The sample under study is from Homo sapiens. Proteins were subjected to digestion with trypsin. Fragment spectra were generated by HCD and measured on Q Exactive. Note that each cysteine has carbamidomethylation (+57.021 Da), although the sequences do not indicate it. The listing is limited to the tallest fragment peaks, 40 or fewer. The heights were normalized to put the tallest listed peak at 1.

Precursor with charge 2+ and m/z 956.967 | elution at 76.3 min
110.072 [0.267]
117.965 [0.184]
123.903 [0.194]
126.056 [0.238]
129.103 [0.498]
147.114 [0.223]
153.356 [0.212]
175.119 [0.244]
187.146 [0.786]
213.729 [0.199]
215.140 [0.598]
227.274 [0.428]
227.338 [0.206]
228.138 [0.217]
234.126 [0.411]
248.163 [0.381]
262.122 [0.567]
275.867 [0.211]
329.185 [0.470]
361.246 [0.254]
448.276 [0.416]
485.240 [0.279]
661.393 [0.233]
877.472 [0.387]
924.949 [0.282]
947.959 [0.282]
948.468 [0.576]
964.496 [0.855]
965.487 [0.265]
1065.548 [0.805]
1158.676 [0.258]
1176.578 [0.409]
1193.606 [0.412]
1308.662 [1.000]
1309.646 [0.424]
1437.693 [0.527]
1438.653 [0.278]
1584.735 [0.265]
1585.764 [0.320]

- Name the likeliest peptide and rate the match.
  #1 TLNFEDQTSTDNVSITK, probability 99%

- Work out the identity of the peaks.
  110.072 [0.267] ?
117.965 [0.184] ?
123.903 [0.194] ?
126.056 [0.238] ?
129.103 [0.498] y1-H2O
147.114 [0.223] y1
153.356 [0.212] ?
175.119 [0.244] ?
187.146 [0.786] a2
213.729 [0.199] ?
215.140 [0.598] b2
227.274 [0.428] ?
227.338 [0.206] ?
228.138 [0.217] ?
234.126 [0.411] int(NF-CO)
248.163 [0.381] y2
262.122 [0.567] int(NF)
275.867 [0.211] ?
329.185 [0.470] b3
361.246 [0.254] y3
448.276 [0.416] y4
485.240 [0.279] ?
661.393 [0.233] y6
877.472 [0.387] y8
924.949 [0.282] ?
947.959 [0.282] precursor-H2O++
948.468 [0.576] precursor-NH3++
964.496 [0.855] y9
965.487 [0.265] ?
1065.548 [0.805] y10
1158.676 [0.258] ?
1176.578 [0.409] y11-NH3
1193.606 [0.412] y11
1308.662 [1.000] y12
1309.646 [0.424] ?
1437.693 [0.527] y13
1438.653 [0.278] ?
1584.735 [0.265] y14
1585.764 [0.320] ?

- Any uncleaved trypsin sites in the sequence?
  Count: 0.

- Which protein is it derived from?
  Zinc finger C3H1 domain-containing protein (ZFC3H1, O60293), residues 263 to 279.

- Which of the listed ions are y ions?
  y1, y2, y3, y4, y6, y8, y9, y10, y11, y12, y13 and y14.